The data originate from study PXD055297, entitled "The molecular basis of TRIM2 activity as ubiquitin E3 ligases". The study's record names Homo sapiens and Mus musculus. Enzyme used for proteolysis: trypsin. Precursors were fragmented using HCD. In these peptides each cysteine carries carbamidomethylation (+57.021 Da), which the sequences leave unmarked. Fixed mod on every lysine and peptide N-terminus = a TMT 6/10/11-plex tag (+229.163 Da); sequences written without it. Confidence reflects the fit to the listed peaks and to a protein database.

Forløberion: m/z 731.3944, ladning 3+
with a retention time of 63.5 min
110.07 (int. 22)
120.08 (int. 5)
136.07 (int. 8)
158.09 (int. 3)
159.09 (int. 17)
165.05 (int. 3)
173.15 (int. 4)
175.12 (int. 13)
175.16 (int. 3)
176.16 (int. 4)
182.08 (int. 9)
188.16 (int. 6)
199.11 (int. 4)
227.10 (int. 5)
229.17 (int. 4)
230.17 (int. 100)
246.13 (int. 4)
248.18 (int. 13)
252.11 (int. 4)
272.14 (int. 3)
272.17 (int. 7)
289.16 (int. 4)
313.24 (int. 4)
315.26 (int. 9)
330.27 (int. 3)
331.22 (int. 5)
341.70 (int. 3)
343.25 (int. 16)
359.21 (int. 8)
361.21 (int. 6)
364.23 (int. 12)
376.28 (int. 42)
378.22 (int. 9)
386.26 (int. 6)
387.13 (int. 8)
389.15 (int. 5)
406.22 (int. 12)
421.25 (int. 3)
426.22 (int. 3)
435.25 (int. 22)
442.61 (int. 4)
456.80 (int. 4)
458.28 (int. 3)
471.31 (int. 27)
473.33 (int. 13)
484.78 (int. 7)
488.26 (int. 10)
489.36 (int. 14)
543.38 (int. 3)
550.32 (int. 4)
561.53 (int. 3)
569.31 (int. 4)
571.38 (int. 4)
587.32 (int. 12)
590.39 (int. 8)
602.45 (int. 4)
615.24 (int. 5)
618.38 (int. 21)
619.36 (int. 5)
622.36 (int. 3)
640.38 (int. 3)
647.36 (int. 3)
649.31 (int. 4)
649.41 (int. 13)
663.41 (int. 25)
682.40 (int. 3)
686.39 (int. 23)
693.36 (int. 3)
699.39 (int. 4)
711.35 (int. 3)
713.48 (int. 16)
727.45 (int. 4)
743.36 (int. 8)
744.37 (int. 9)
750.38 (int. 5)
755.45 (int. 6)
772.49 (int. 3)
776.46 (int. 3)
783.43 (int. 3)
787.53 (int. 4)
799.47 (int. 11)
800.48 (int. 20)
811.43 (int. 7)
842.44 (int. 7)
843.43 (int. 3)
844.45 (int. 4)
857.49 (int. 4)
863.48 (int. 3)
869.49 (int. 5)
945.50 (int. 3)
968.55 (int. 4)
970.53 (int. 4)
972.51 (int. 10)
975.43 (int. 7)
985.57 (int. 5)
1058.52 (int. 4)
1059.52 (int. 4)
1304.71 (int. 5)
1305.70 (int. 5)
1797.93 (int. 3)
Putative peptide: LQFHNVKPECLDAY
Conf.: likely, 65%
Next best: IQFHNVKPECLDAY - unlikely, 35%
Identified fragments for the first candidate:
ion	m/z
immonium H	110.07
immonium F	120.08
immonium Y	136.07
y1	182.08
cleaved tag	230.17
a1	315.26
b1	343.25
b4^2	378.22
internal-PEC	387.13
internal-CLD	389.15
b5^2	435.25
b2	471.31
b6^2	484.78
internal-NVK	571.38
a3	590.39
internal-PECLD	615.24
b3	618.38
b7^2	663.41
b4	755.45
b9^2	776.46
b5	869.49
b6	968.55
b12^2	970.53